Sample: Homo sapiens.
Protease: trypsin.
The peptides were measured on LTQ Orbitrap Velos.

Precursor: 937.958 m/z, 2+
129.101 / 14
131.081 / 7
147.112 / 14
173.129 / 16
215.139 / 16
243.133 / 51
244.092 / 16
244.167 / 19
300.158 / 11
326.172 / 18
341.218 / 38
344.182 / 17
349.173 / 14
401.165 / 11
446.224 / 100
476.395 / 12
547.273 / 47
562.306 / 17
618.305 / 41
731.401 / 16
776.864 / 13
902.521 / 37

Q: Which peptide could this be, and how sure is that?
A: IETVNESWNALATPSDK
Confidence: very high, 99%
Could also be: -

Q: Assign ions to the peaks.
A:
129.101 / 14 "y(1)-H2O"
131.081 / 7 "?"
147.112 / 14 "y(1)"
173.129 / 16 "?"
215.139 / 16 "a(2)"
243.133 / 51 "b(2)"
244.092 / 16 "int. NE"
244.167 / 19 "?"
300.158 / 11 "?"
326.172 / 18 "b(3)-H2O"
341.218 / 38 "?"
344.182 / 17 "b(3)"
349.173 / 14 "y(3)"
401.165 / 11 "int. TPSD"
446.224 / 100 "y(4)"
476.395 / 12 "?"
547.273 / 47 "y(5)"
562.306 / 17 "?"
618.305 / 41 "y(6)"
731.401 / 16 "y(7)"
776.864 / 13 "?"
902.521 / 37 "?"

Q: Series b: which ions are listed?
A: b2 and b3.

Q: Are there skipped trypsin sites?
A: None.